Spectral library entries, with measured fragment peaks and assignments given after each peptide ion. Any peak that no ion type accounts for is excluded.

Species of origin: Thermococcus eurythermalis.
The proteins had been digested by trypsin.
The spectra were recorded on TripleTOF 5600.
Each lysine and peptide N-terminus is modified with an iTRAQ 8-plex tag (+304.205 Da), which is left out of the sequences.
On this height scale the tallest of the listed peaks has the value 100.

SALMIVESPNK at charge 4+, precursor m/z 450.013
331.713	26	y3²⁺
392.245	49	b1
393.243	26	b1 13C
435.273	22	a2
445.266	46	b2-H2O
463.271	100	b2
548.357	42	a3
565.333	53	y2
576.353	47	b3
662.428	17	y3
707.390	26	b4
749.427	23	y4
820.508	17	b5
Posterior probability: 99%

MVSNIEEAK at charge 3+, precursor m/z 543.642
305.213	48	intact tag
436.255	100	b1
451.311	61	y1
507.341	14	a2
522.364	30	y2
535.320	52	b2
604.337	48	b3-H2O
622.369	25	b3
634.360	21	y3-NH3
651.397	21	y3
736.408	71	b4
780.456	20	y4
849.500	14	b5
Posterior probability: 99%

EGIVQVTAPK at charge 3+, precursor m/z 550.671
305.210	17	intact tag
406.260	7	a1
434.247	25	b1
451.314	52	y1
491.272	100	b2
548.379	43	y2
576.367	37	a3
604.366	80	b3
675.430	14	a4
703.423	29	b4
720.461	13	y4
831.487	30	b5
Posterior probability: 99%

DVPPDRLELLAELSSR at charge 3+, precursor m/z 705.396
158.089	29	y1-NH3
175.119	57	y1
197.128	20	VP internal
349.180	20	y3
420.233	95	b1
462.260	53	y4
466.237	16	PPDR internal
491.298	30	a2
519.304	86	b2
635.366	16	y11-NH3²⁺
643.874	65	y11²⁺
644.357	20	y6-H2O
662.367	65	y6
775.434	66	y7
826.969	16	b12²⁺
888.544	33	y8
1017.590	20	y9
1130.646	34	y10
1481.791	36	y13-NH3
1595.888	82	y14
1694.941	100	y15
Posterior probability: 99%